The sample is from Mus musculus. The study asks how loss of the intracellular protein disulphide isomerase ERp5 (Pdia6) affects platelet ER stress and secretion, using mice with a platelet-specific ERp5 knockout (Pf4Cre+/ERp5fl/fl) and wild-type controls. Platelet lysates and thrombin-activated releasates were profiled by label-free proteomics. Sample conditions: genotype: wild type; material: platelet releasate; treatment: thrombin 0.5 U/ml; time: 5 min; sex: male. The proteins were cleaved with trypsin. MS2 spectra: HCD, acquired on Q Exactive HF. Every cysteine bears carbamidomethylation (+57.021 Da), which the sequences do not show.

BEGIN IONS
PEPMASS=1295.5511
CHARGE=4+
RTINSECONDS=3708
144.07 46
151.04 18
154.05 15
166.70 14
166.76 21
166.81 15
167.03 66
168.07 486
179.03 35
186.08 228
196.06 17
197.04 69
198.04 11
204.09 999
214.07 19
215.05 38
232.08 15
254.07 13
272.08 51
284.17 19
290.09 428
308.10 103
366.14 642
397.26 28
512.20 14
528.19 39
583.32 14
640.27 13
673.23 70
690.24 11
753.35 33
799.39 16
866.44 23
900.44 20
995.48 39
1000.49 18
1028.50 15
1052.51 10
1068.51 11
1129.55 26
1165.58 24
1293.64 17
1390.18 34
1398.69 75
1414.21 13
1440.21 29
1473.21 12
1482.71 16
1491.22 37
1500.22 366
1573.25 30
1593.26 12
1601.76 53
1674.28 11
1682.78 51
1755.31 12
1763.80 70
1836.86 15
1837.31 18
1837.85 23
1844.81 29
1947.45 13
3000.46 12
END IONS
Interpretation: GDTHTQILEGLQFN[Glycan:HexNAc4Hex5Fuc1NeuGc2]LTQTSEADIHK - 90%
Mass error: -3.4 ppm; Share of listed intensity explained: 82%
Fragment annotation: oxonium HexNAc fragment (144.07), oxonium HexNAc-2H2O (168.07), oxonium HexNAc-H2O (186.08), oxonium HexNAc (204.09), y2 (284.17), oxonium NeuGc-H2O (290.09), oxonium NeuGc (308.10), oxonium HexHexNAc (366.14), y3 (397.26), oxonium HexHexNAcFuc (512.20), oxonium Hex2HexNAc (528.19), y5 (583.32), b6 (640.27), b7 (753.35), y7 (799.39), b8 (866.44), y8 (900.44), b9 (995.48), Y1^3 (1000.49), y9 (1028.50), b10 (1052.51), y10 (1129.55), b11 (1165.58), b12 (1293.64), Y0^2 (1398.69), Y1^2 (1500.22), Y1+Fuc^2 (1573.25), Y2^2 (1601.76), Y3^2 (1682.78)